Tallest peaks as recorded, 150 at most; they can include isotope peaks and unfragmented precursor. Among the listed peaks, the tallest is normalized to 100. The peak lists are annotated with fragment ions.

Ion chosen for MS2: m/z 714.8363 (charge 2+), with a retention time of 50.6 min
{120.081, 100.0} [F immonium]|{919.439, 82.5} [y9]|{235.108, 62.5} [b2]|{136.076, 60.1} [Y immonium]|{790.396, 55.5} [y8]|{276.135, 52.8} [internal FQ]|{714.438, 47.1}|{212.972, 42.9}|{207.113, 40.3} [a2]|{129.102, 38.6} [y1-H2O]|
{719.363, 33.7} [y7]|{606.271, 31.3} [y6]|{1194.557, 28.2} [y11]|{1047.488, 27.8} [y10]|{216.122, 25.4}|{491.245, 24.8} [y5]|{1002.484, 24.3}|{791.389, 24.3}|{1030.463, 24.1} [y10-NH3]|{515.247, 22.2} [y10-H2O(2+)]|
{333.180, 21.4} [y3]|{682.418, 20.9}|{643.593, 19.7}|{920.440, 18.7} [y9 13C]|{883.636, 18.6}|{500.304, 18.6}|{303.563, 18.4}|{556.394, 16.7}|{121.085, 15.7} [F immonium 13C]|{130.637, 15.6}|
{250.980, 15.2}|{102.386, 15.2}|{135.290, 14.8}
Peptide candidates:
  YAFQEALN(+0.98)SAGEK (high, 99%)
Chemical formula: C63H93N15O23
Monoisotopic mass: 1427.6569 Da
Mass error: +0.8 ppm
Matched intensity: 69%
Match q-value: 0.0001
Source protein: Thioredoxin (TXN, O97680)
Residues: 9-21
Stretches of unproven order: Y1-A2, S9-A10, G11-K13

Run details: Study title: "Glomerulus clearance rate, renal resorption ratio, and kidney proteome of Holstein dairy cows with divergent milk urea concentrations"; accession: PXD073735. Sample source (organism): Bos taurus. Experimental condition: strain: German Holstein; material: kidney cortex and medulla; medium: total mixed ration, 15% crude protein. Digestion: trypsin. Note that the instrument was Q Exactive HF.